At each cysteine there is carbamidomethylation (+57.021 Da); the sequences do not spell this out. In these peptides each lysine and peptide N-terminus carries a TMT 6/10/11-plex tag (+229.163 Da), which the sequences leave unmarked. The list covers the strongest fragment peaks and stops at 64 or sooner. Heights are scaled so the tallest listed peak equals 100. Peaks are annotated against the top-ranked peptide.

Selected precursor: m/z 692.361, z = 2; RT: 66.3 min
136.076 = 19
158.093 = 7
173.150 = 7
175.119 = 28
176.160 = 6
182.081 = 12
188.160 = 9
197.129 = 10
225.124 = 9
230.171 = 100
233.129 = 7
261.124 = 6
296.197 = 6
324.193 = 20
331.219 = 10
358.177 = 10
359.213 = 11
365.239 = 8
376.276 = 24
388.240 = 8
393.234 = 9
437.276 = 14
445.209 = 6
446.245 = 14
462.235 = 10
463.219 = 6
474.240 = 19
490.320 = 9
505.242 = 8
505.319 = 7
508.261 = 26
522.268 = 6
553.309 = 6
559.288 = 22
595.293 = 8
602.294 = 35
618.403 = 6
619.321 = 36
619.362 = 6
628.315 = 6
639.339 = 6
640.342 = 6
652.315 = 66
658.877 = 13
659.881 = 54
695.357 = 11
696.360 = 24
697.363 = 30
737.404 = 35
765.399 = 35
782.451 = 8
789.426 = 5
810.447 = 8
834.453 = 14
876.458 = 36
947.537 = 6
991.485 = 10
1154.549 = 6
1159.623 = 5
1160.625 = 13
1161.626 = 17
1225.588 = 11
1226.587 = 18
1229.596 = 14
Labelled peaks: 175.119 (y1) | 522.268 (y4) | 619.321 (y5) | 789.426 (y7) | 876.458 (y8) | 991.485 (y9) | 393.234 (b1) | 508.261 (b2) | 595.293 (b3) | 652.315 (b4) | 765.399 (b5) | 158.093 (y1-NH3) | 505.242 (y4-NH3) | 602.294 (y5-NH3) | 365.239 (a1) | 737.404 (a5) | 358.177 (internal PPY) | 445.209 (internal PPYS) | 136.076 (Imm-Y) | 230.171 (cleaved tag)
Best hit: YDSGIPPYSR, confident, 99%
Modified residues: only the fixed ones; Formula: C60[13C]4H95N14[15N]O19; Calculated mass: 1382.7033 Da; Intensity explained: 48%; Cleavages seen: 7 of 9; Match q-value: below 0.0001; Organism: Mus musculus; Order not shown by the fragments: P7-S9

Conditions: Taxonomy: Mus musculus. Sample details: material: spinal cord, Triton X-100 insoluble fraction; extract: 0.5% Triton X-100 insoluble fraction. Proteolysis was carried out with trypsin. Data acquired on Orbitrap Fusion Lumos.